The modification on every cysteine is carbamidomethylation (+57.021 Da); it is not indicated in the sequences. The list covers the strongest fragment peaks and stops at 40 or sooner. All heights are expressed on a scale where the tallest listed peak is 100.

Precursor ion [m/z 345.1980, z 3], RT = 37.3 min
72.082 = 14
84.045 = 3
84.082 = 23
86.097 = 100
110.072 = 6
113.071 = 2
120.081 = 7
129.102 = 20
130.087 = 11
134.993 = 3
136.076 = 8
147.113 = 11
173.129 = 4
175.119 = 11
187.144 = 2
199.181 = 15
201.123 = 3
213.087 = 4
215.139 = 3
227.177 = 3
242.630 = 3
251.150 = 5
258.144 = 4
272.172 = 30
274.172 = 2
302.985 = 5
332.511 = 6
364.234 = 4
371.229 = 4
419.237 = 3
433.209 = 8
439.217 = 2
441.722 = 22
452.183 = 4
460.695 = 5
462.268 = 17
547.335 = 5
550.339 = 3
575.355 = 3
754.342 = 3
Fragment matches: 175.119 y1, 272.172 y2, 242.630 y4(2+), 227.177 b2, 364.234 b3, 550.339 b5, 199.181 a2, 213.087 int PD, 251.150 int IH, 72.082 Imm-V, 86.097 Imm-L/I, 110.072 Imm-H
Potential peptides:
1. IIHVSPDPR - 95%
Mods: none | Monoisotopic mass: 1032.5716 Da | Explained intensity: 51% | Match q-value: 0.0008 | Order not shown by the fragments: V4-S5, P6-D7

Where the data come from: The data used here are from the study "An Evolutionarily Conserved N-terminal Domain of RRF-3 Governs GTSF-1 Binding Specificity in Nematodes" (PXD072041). Organisms in this study: Caenorhabditis briggsae and Pristionchus pacificus. Sample conditions: material: whole animals (gravid adults); genotype: wild type; treatment: IgG control (rabbit IgG); time: adult; extract: immunoprecipitation. Proteins were subjected to digestion with trypsin. Fragment spectra were generated by HCD and measured on Q Exactive Plus.